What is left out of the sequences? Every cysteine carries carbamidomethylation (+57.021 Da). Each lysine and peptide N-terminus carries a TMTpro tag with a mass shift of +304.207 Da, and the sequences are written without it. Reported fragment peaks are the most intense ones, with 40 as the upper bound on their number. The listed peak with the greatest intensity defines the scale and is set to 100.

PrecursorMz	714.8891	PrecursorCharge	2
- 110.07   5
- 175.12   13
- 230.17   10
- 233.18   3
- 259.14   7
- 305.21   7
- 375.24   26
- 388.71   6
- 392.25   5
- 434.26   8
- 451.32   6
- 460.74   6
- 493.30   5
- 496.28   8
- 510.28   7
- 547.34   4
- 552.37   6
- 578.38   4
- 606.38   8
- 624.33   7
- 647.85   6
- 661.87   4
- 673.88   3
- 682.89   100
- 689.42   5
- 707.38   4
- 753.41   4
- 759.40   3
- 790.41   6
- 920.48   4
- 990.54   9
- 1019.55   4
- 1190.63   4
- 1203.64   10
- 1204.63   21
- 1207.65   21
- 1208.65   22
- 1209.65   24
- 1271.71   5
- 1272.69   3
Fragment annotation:
- 175.12: y1
- 375.24: y3
- 392.25: b1
- 493.30: b2
- 606.38: b3
- 753.41: b4
- 259.14: y2-NH3
- 759.40: y7-CH4SO
- 689.42: b4-CH4SO
- 990.54: b7-CH4SO
- 578.38: a3
- 682.89: prec-CH4SO²⁺
- 305.21: intact tag
Candidate sequences: {"STLM[Oxidation]VSDVTR": "99%"}
Calculated mass: 1427.7615 Da | Mass error: +1.5 ppm | Bonds covered: 6 of 9 | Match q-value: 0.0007 | From protein: E3 ubiquitin-protein ligase RNF213 (RNF213, Q63HN8) | Protein's organism: Homo sapiens | Precursor neutral mass: 1427.764 Da

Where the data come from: Recorded for this sample: organism: Homo sapiens; influenza A virus; strain: A549; material: cells; fraction: F13. Cleavage enzyme: trypsin. Fragmentation method: HCD.